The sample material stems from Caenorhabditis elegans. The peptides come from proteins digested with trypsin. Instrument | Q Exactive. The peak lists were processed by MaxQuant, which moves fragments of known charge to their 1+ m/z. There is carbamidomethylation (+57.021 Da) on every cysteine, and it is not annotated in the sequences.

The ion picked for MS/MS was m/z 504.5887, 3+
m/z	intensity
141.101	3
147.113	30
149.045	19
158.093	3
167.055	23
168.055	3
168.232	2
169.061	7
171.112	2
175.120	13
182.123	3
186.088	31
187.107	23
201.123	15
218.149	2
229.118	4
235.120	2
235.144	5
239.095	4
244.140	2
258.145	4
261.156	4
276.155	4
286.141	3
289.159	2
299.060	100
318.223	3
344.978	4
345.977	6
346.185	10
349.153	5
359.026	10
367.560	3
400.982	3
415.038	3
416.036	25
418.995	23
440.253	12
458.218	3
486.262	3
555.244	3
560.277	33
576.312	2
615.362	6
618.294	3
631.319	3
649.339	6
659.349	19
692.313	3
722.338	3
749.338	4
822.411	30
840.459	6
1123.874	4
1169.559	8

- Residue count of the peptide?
  The peptide has 13 residues.

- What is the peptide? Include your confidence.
  DVKPHNVM(ox)IDAEK (very high, 99%)

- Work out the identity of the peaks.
  y1 at 147.11; a2 at 187.11; y2-H2O at 258.15; y2 at 276.16; b5(2+) at 289.16; b6(2+) at 346.19; b4 at 440.25; b5-NH3 at 560.28; y11(2+) at 649.34; y6 at 722.34; y10 at 1169.56

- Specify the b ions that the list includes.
  b4, b5 and b6.

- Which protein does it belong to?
  Casein kinase II subunit alpha (kin-3, P18334), residues 155 to 167.